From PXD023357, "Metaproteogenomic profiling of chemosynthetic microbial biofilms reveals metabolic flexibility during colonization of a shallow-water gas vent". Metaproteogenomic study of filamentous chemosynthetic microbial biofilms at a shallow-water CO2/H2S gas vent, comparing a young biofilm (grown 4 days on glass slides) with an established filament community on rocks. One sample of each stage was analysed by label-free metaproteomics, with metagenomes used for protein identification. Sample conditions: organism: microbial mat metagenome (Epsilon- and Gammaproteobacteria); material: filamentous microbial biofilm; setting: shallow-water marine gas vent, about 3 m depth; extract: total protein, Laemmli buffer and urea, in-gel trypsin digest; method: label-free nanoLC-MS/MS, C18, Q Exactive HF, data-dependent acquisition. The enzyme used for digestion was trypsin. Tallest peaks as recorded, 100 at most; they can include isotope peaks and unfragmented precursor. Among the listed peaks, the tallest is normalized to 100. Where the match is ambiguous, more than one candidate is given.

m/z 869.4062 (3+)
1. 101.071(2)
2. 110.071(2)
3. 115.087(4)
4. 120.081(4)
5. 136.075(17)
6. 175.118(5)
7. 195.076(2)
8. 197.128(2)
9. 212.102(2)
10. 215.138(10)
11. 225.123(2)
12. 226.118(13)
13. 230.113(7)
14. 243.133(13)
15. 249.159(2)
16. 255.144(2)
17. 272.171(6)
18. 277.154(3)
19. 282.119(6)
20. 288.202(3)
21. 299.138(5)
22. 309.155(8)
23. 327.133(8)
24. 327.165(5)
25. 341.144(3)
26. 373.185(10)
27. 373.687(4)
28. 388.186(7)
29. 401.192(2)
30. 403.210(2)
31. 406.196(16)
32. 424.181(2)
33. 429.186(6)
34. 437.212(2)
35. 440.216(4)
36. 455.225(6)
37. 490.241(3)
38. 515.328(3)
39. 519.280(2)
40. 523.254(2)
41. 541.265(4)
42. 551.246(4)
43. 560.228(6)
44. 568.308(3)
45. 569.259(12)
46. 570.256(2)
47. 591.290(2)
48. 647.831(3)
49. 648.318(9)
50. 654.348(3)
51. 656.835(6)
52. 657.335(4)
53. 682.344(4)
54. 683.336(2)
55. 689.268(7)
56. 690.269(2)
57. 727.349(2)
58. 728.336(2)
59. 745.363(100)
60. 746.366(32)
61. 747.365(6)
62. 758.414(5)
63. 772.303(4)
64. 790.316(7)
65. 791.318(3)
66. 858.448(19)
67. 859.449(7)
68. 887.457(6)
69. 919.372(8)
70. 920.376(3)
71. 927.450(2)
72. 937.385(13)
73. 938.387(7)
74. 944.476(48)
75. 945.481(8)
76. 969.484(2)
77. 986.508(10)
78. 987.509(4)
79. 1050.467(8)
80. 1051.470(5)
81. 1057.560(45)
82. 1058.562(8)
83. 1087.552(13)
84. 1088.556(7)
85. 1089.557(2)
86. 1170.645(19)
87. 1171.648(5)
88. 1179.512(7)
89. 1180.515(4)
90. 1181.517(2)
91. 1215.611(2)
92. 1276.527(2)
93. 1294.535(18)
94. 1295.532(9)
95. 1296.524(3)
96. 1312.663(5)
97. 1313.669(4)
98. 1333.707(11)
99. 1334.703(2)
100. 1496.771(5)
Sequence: SGHFMETFIEDPQTQLPGTSMPR
Probability: 0.99
Runners-up: none
Formula: C113H172N30O37S2
Theoretical neutral mass: 2605.1941 Da
Error: +1.0 ppm
Bond coverage: 19 of 22
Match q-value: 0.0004
Fragment assignments: 175.12 y1, 272.17 y2, 403.21 y3, 490.24 y4, 591.29 y5, 745.36 y7, 373.19 y7++, 858.45 y8, 986.51 y9, 1087.55 y10, 1215.61 y11, 1312.66 y12, 656.84 y12++, 282.12 b3, 429.19 b4, 560.23 b5, 689.27 b6, 790.32 b7, 937.39 b8, 1050.47 b9, 1179.51 b10, 1294.54 b11, 255.14 y2-NH3, 727.35 y7-H2O, 728.34 y7-NH3, 969.48 y9-NH3, 647.83 y12-H2O++, 772.30 b7-H2O, 919.37 b8-H2O, 1276.53 b11-H2O, 401.19 a4, 212.10 internal-QT-H2O, 215.14 internal-IE-CO, 225.12 internal-IE-H2O, 226.12 internal-PQ, 230.11 internal-QT, 243.13 internal-IE, 309.16 internal-PQT-H2O, 327.17 internal-PQT, 341.14 internal-DPQ, 455.23 internal-PQTQ, 568.31 internal-PQTQL, 101.07 imm Q, 110.07 imm H, 120.08 imm F, 373.69 y7++ isotope, 657.34 y12++ isotope, 690.27 b6 isotope, 746.37 y7 isotope, 747.37 y7 2nd isotope, 791.32 b7 isotope, 859.45 y8 isotope, 920.38 b8-H2O isotope, 938.39 b8 isotope, 987.51 y9 isotope, 1051.47 b9 isotope, 1088.56 y10 isotope, 1089.56 y10 2nd isotope, 1180.52 b10 isotope, 1181.52 b10 2nd isotope, 1295.53 b11 isotope, 1296.52 b11 2nd isotope, 1313.67 y12 isotope